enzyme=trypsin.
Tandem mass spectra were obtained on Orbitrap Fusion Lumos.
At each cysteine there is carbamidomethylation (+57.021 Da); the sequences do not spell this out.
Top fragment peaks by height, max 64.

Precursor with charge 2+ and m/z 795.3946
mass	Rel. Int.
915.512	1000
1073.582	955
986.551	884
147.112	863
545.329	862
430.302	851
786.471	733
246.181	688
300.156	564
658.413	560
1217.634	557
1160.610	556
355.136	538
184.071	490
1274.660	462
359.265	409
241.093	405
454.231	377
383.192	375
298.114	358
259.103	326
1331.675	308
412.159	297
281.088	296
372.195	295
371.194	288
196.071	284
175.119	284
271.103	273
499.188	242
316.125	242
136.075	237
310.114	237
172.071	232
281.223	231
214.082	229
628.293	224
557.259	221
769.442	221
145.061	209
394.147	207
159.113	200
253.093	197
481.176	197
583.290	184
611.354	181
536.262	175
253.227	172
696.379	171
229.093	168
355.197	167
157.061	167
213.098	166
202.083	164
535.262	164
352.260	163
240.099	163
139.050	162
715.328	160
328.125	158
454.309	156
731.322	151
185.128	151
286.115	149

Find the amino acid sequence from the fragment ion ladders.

A precursor at m/z 795.3946 with charge 2+ means a neutral mass of 1588.775 Da.

y ladder as read from the C-terminus, with water plus a proton (19.018) as the base:
y1 147.112: +128.094 = K
y2 246.181: +99.069 = V
y3 359.265: +113.084 = L/I
y4 430.302: +71.037 = A
y5 545.329: +115.027 = D
y6 658.413: +113.084 = L/I
y7 786.471: +128.058 = Q
y8 915.512: +129.041 = E
y9 986.551: +71.039 = A
y10 1073.582: +87.031 = S
y11 1160.610: +87.028 = S
y12 1217.634: +57.024 = G
y13 1274.660: +57.026 = G
y14 1331.675: +57.015 = G
From the end of the y ladder to the whole peptide (MH+): 258.11 = a stretch that the mass alone does not identify

The b series goes from the N-terminus, and its starting value is a proton (1.007):
b2 145.061: +144.054 = a gap that could be G + S
b3 202.083: +57.022 = G
b4 259.103: +57.020 = G
b5 316.125: +57.022 = G

These steps get as far as [gap 144.054]GGGGGSSAEQLDALVK, leaving the gaps open. L = Leu or Ile.

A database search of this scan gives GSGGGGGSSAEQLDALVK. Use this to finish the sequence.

GS accounts for the 144.054 gap (calc. 144.053).
Peptide mass: 1588.769 Da (calculated).

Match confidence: 99%
Annotation: 145.061 = b2, 147.112 = y1, 172.071 = internal GGG, 184.071 = b3-H2O, 185.128 = internal AL, 202.083 = b3, 229.093 = internal GGGG, 241.093 = b4-H2O, 246.181 = y2, 259.103 = b4, 298.114 = b5-H2O, 300.156 = internal LDA, 316.125 = b5, 355.136 = b6-H2O, 359.265 = y3, 371.194 = internal EQL, 412.159 = b7-H2O, 430.302 = y4, 499.188 = b8-H2O, 545.329 = y5, 658.413 = y6, 769.442 = y7-NH3, 786.471 = y7, 915.512 = y8, 986.551 = y9, 1073.582 = y10, 1160.610 = y11, 1217.634 = y12, 1274.660 = y13, 1331.675 = y14